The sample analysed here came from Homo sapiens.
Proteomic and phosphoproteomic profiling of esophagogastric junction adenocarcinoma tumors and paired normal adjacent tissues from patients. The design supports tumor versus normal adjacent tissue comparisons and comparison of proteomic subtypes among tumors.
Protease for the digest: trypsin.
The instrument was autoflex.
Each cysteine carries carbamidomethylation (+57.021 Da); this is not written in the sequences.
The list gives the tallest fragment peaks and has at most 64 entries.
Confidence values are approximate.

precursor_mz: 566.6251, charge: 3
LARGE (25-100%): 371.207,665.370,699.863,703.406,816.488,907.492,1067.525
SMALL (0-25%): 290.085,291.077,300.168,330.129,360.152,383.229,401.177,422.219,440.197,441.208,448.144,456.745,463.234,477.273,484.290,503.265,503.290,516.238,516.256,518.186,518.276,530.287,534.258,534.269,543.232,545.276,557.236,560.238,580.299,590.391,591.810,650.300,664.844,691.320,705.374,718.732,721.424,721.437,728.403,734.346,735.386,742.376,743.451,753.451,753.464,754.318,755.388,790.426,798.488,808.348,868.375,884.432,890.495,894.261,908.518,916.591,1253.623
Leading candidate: LWAFICELGPHGGLK
Conf.: fairly high, 90%
Next best: -
Molecular formula: C80H120N20O19S | Calculated mass: 1696.8759 Da | Share of listed intensity explained: 24% | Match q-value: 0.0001 | Protein match: Ubiquitin-protein ligase E3B (UBE3B, Q7Z3V4) | Taxon: Homo sapiens | Precursor neutral mass: 1696.853 Da
Peak labels: 665.370 = y7 | 699.863 = y13^2 | 1067.525 = y10 | 371.207 = b3 | 907.492 = y9 | 300.168 = b2 | 518.276 = b4 | 534.269 = y10^2